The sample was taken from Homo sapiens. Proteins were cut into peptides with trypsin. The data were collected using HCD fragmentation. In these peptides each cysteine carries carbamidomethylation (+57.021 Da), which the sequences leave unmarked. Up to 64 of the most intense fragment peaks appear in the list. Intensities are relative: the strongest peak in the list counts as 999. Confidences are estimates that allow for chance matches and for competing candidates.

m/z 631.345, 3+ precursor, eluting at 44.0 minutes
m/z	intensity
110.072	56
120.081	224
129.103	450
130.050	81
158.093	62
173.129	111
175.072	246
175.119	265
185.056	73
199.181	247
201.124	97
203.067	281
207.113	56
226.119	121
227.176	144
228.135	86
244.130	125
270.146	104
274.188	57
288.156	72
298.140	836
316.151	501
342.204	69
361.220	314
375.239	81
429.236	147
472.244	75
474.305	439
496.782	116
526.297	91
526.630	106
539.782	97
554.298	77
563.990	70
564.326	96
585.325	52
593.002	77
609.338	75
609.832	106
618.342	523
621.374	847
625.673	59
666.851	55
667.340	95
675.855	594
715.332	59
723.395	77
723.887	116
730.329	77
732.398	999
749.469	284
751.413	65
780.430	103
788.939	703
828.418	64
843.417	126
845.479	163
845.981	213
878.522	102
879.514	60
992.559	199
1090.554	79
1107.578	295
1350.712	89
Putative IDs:
- DSLLLDKDNEKFLSVR, probability 0.99
PTMs: none; Elemental formula: C83H138N22O28; Calculated monoisotopic mass: 1891.0051 Da; Backbone bonds with an ion: 14 of 15; Source protein: Interleukin-1 receptor type 2 (IL1R2, P27930); Residues: 172-187; Taxon: Homo sapiens; Residues whose order the peaks leave open: N9-E10
Fragment annotation:
- 175.12: y1
- 274.19: y2
- 361.22: y3
- 474.31: y4
- 621.37: y5
- 749.47: y6
- 375.24: y6²⁺
- 992.56: y8
- 496.78: y8²⁺
- 1107.58: y9
- 554.30: y9²⁺
- 618.34: y10²⁺
- 1350.71: y11
- 675.86: y11²⁺
- 732.40: y12²⁺
- 788.94: y13²⁺
- 526.30: y13³⁺
- 845.48: y14²⁺
- 563.99: y14³⁺
- 593.00: y15³⁺
- 203.07: b2
- 316.15: b3
- 429.24: b4
- 158.09: y1-NH3
- 1090.55: y9-NH3
- 609.34: y10-H2O²⁺
- 609.83: y10-NH3²⁺
- 666.85: y11-H2O²⁺
- 667.34: y11-NH3²⁺
- 723.40: y12-H2O²⁺
- 723.89: y12-NH3²⁺
- 780.43: y13-NH3²⁺
- 185.06: b2-H2O
- 298.14: b3-H2O
- 175.07: a2
- 288.16: a3
- 625.67: prec-NH3³⁺
- 173.13: internal SL-CO
- 199.18: internal LL-CO
- 201.12: internal SL
- 227.18: internal LL
- 244.13: internal DK
- 342.20: internal LLD
- 472.24: internal LDKD
- 120.08: F immonium
- 526.63: y13³⁺ M+1
- 564.33: y14³⁺ M+1
- 845.98: y14²⁺ M+1